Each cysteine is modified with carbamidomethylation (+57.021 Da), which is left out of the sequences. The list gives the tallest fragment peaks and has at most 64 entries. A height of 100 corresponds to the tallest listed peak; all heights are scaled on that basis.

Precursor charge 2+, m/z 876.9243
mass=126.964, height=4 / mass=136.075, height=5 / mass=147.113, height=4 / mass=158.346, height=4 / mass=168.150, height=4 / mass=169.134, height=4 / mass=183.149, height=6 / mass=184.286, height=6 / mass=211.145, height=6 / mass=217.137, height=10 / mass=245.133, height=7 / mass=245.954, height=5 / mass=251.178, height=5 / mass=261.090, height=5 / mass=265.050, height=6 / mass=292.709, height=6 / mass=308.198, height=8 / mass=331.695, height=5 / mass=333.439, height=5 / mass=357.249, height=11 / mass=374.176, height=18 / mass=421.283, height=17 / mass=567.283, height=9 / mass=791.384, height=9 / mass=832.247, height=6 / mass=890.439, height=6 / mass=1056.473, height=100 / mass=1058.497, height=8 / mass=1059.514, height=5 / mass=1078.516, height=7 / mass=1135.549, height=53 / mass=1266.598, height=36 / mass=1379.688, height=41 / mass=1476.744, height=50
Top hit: IMELMGSTVTQVACGR (prob. 0.90)
Calculated monoisotopic mass: 1751.8368 Da
Order taken from the database: I1-M2, S7-T8, T10-R16
Assigned peaks:
mass=126.964, height=4 ? / mass=136.075, height=5 ? / mass=147.113, height=4 ? / mass=158.346, height=4 ? / mass=168.150, height=4 ? / mass=169.134, height=4 ? / mass=183.149, height=6 ? / mass=184.286, height=6 ? / mass=211.145, height=6 ? / mass=217.137, height=10 a2 / mass=245.133, height=7 b2 / mass=245.954, height=5 ? / mass=251.178, height=5 ? / mass=261.090, height=5 ? / mass=265.050, height=6 ? / mass=292.709, height=6 ? / mass=308.198, height=8 ? / mass=331.695, height=5 ? / mass=333.439, height=5 ? / mass=357.249, height=11 ? / mass=374.176, height=18 b3 / mass=421.283, height=17 ? / mass=567.283, height=9 ? / mass=791.384, height=9 y7 / mass=832.247, height=6 ? / mass=890.439, height=6 y8 / mass=1056.473, height=100 ? / mass=1058.497, height=8 ? / mass=1059.514, height=5 ? / mass=1078.516, height=7 y10 / mass=1135.549, height=53 y11 / mass=1266.598, height=36 y12 / mass=1379.688, height=41 y13 / mass=1476.744, height=50 ?

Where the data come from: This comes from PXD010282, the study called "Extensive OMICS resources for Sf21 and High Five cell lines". The study covers Spodoptera frugiperda and Trichoplusia ni. Sample conditions: strain: High Five; material: cells; extract: tryptic peptides, high pH reversed-phase prefractionated; method: MaxQuant Andromeda peak list, HCD FTMS. Protease for the digest: trypsin. Peaks come from MaxQuant's processed lists, in which most multiply charged fragments are given as 1+.